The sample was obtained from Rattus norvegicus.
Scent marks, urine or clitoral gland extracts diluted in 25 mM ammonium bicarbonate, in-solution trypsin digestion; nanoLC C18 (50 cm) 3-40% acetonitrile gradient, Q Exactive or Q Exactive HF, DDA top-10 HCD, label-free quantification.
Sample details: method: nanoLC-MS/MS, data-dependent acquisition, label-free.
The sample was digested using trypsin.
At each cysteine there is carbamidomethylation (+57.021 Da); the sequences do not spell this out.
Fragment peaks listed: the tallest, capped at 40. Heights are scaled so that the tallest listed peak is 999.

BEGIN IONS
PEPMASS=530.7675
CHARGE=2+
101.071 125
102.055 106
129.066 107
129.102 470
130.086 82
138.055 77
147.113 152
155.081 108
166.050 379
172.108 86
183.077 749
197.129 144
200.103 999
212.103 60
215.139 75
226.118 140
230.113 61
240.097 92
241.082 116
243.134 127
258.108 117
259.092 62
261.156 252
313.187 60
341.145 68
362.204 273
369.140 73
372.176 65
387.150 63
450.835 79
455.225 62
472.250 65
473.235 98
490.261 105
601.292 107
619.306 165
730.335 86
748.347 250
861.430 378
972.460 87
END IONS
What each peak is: y1 +K = 147.113, y2 +N = 261.156, y3 +T = 362.204, y4 +Q = 490.261, y5 +E = 619.306, y6 +E = 748.347, y7 +L = 861.430, b2 +AQ = 200.103, b3 +L = 313.187, y1-H2O = 129.102, y1-NH3 = 130.086, y4-H2O = 472.250, y4-NH3 = 473.235, y5-H2O = 601.292, y6-H2O = 730.335, y8-NH3 = 972.460, b2-NH3 = 183.077, a2 = 172.108, internal-QT-H2O = 212.103, internal-LE-CO = 215.139, internal-QT = 230.113, internal-EQ-H2O = 240.097, internal-EE-H2O = 241.082, internal-LE = 243.134, internal-EQ = 258.108, internal-EE = 259.092, internal-EEQ-H2O = 369.140, internal-LEE = 372.176, internal-EEQ = 387.150, imm(Q) = 101.071, imm(E) = 102.055
Peptide call: AQLEEQTNK, secure, 99%
Modifications: none; Elemental formula: C43H73N13O18; Calculated monoisotopic mass: 1059.5197 Da; Precursor mass error: +0.7 ppm; Intensity explained: 83%; Bond coverage: 7 of 8; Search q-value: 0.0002; Taxon: Rattus norvegicus; Order taken from the database: A1-Q2